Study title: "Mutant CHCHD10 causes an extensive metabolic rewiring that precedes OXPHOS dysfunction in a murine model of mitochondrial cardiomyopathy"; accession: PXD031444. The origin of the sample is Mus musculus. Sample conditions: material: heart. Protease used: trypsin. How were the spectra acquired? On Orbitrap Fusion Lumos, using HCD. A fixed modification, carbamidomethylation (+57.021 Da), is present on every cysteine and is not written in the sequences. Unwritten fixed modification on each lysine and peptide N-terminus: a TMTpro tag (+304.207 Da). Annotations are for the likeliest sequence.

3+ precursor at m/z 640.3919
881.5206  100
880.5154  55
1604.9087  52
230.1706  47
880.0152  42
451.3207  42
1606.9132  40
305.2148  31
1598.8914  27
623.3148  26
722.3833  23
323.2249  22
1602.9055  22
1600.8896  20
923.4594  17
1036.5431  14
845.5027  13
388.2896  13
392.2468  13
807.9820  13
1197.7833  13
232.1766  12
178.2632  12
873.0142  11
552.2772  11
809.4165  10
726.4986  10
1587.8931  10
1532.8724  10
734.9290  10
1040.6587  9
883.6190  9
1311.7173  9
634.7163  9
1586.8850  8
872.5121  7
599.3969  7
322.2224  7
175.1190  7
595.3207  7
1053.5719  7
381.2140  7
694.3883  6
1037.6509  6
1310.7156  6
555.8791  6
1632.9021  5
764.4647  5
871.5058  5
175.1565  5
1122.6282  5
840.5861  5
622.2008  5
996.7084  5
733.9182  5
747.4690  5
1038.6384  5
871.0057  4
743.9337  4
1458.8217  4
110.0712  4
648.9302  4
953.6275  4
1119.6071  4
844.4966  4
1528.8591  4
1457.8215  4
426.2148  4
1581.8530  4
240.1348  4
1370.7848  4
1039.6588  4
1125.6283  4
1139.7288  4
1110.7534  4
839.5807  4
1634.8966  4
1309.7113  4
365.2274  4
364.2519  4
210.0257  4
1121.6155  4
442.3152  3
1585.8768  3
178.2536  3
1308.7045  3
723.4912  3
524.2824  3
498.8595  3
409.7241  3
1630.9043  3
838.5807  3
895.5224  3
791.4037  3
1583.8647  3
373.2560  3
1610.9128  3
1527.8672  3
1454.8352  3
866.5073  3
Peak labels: intact tag (305.21), a1 (364.25), b1 (392.25), y2(2+) (442.32), y1 (451.32), y3(2+) (498.86), a2 (524.28), b2 (552.28), y4(2+) (555.88), a3 (595.32), y5(2+) (599.40), b3 (623.31), p-NH3(3+) (634.72), y6(2+) (648.93), a4 (694.39), b4 (722.38), b8(2+) (734.93), int SNLK (747.47), y8(2+) (764.46), b5-H2O (791.40), b5 (809.42), y2 (883.62), b6 (923.46), y3 (996.71), b7 (1036.54), y4 (1110.75), y5 (1197.78)
Hits: {"SCAVSNLKK": "99%"}
Modifications: only the fixed ones
Theoretical neutral mass: 1918.1492 Da
Mass error: +2.5 ppm
Bond coverage: 8 of 8
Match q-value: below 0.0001
Protein: Mitochondrial 10-formyltetrahydrofolate dehydrogenase (Aldh1l2, Q8K009)
Protein's organism: Mus musculus
Precursor neutral mass: 1918.154 Da